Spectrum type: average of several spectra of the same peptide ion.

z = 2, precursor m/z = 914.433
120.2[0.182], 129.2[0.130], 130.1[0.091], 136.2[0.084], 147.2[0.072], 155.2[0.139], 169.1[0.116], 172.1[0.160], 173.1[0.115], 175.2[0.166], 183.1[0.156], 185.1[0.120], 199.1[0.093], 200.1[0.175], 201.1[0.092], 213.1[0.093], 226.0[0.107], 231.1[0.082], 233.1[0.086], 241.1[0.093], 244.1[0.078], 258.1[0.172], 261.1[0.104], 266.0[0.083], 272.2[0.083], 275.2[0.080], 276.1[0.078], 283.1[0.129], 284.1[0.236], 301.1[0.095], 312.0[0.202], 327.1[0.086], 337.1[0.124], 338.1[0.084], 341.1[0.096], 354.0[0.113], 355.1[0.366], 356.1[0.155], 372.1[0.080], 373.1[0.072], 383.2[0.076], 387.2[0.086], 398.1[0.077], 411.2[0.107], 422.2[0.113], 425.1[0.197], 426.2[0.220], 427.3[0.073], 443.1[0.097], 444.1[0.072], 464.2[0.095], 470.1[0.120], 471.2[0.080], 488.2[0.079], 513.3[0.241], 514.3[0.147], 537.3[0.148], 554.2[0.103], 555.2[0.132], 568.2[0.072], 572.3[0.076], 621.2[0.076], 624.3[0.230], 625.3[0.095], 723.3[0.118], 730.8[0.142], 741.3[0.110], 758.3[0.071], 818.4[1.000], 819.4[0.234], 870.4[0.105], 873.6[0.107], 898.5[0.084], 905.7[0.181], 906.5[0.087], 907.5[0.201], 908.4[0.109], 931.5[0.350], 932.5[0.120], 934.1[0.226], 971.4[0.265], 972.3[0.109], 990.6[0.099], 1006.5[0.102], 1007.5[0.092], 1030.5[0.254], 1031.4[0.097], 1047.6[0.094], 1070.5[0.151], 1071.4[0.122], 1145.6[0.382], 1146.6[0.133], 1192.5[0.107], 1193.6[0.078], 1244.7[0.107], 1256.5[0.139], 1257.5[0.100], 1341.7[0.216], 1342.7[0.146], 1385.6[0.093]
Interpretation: QATAAEWVTM[+15.9949]VSDFQK (very strong, 99%)
PTMs: oxidation on M10
Monoisotopic mass: 1826.8509 Da
Residues the ladder does not order: Q1-A2
Assigned peaks: imm. F 120.2; y1 147.2; a2 172.1; b2-NH3 183.1; b2 200.1; y2 275.2; b3-H2O 283.1; b3-NH3 284.1; b3 301.1; b4-H2O 354.0; b4-NH3 355.1; b4 372.1; y3 422.2; b5-H2O 425.1; b5-NH3 426.2; b5-NH3 13C 427.3; b5 443.1; y4 537.3; b6-H2O 554.2; b6-NH3 555.2; b6 572.3; y5 624.3; y5 13C 625.3; y6 723.3; b7-NH3 741.3; b7 758.3; y7 870.4; precursor-H2O(2+) 905.7; y8 971.4; y8 13C 972.3; y9 1070.5; y9 13C 1071.4; y10 1256.5; y10 13C 1257.5; y11 1385.6

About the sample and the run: Material from Zea mays was analysed. The experiment used HCD for fragmentation. Low-resolution MS/MS; allow 0.5 m/z on fragment masses.